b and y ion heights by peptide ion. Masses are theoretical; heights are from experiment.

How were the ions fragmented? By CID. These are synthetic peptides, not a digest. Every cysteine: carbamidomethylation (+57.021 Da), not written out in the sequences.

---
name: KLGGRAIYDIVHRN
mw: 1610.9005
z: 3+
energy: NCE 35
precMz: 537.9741
mz: [213.6140, 242.1863, 263.1483, 289.1619, 292.1874, 299.2078, 319.6903, 348.7294, 356.2292, 377.2037, 426.2208, 430.2610, 458.7354, 487.7745, 512.3303, 515.2775, 525.2892, 544.3166, 583.3674, 593.8508, 628.8466, 638.3733, 657.3573, 662.3802, 685.8680, 696.4515, 740.4308, 742.4100, 753.4002, 859.5148, 916.4636, 974.5418, 1029.5476, 1087.6259, 1100.5847, 1186.6942, 1313.7073, 1323.7532, 1370.7288]
intensity: [0.023, 0.027, 0.029, 0.027, 0.008, 0.004, 0.050, 0.019, 0.014, 0.031, 0.165, 0.051, 0.032, 0.193, 0.024, 0.048, 0.162, 0.066, 0.016, 0.096, 0.044, 0.164, 0.088, 0.068, 1.000, 0.025, 0.134, 0.711, 0.051, 0.017, 0.018, 0.026, 0.001, 0.011, 0.004, 0.005, 0.001, 0.001, 0.001]
ion: ["y3(2+)", "b2", "y4(2+)", "y2", "b6(2+)", "b3", "y5(2+)", "b7(2+)", "b4", "y6(2+)", "y3", "b8(2+)", "y7(2+)", "b9(2+)", "b5", "y8(2+)", "y4", "b10(2+)", "b6", "b11(2+)", "y10(2+)", "y5", "y11(2+)", "b12(2+)", "y12(2+)", "b7", "b13(2+)", "y13(2+)", "y6", "b8", "y7", "b9", "y8", "b10", "y9", "b11", "y11", "b12", "y12"]

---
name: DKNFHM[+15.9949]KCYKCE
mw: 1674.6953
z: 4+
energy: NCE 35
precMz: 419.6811
mz: [148.0604, 214.7713, 244.1292, 253.1239, 263.7831, 296.4632, 300.1283, 308.0911, 321.6534, 358.1721, 359.8250, 380.1436, 391.1613, 395.1711, 414.1794, 436.1860, 440.1841, 444.1911, 456.8778, 459.2185, 478.1984, 510.2213, 517.7088, 520.8967, 539.2339, 586.2383, 599.2494, 620.7655, 642.2994, 659.7725, 684.8130, 716.7939, 759.2800, 789.3348]
intensity: [0.058, 0.003, 0.030, 0.009, 0.025, 0.017, 0.014, 0.161, 0.095, 0.054, 0.093, 0.185, 1.000, 0.441, 0.032, 0.012, 0.073, 0.078, 0.226, 0.089, 0.357, 0.321, 0.221, 0.210, 0.019, 0.092, 0.086, 0.016, 0.029, 0.006, 0.021, 0.012, 0.019, 0.001]
ion: ["y1", "b5(3+)", "b2", "b4(2+)", "b6(3+)", "y6(3+)", "y4(2+)", "y2", "b5(2+)", "b3", "b8(3+)", "y5(2+)", "y8(3+)", "b6(2+)", "b9(3+)", "y3", "y9(3+)", "y6(2+)", "b10(3+)", "b7(2+)", "y10(3+)", "b11(3+)", "y7(2+)", "y11(3+)", "b8(2+)", "y8(2+)", "y4", "b9(2+)", "b5", "y9(2+)", "b10(2+)", "y10(2+)", "y5", "b6"]

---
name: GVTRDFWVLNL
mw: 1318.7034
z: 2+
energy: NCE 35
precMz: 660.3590
mz: [246.1448, 258.1448, 359.2289, 414.2459, 458.2973, 481.2481, 529.2729, 531.7902, 537.7902, 582.3140, 631.8482, 644.3766, 676.3413, 791.4450, 862.4206, 906.4720, 961.4890, 1062.5731, 1074.5731, 1163.6207, 1188.6160]
intensity: [0.393, 0.004, 0.450, 0.034, 0.301, 0.158, 0.119, 0.024, 0.427, 0.089, 0.003, 0.173, 0.174, 0.026, 0.468, 0.013, 1.000, 0.010, 0.745, 0.004, 0.008]
ion: ["y2", "b3", "y3", "b4", "y4", "b8(2+)", "b5", "y8(2+)", "b9(2+)", "y9(2+)", "y10(2+)", "y5", "b6", "y6", "b7", "y7", "b8", "y8", "b9", "y9", "b10"]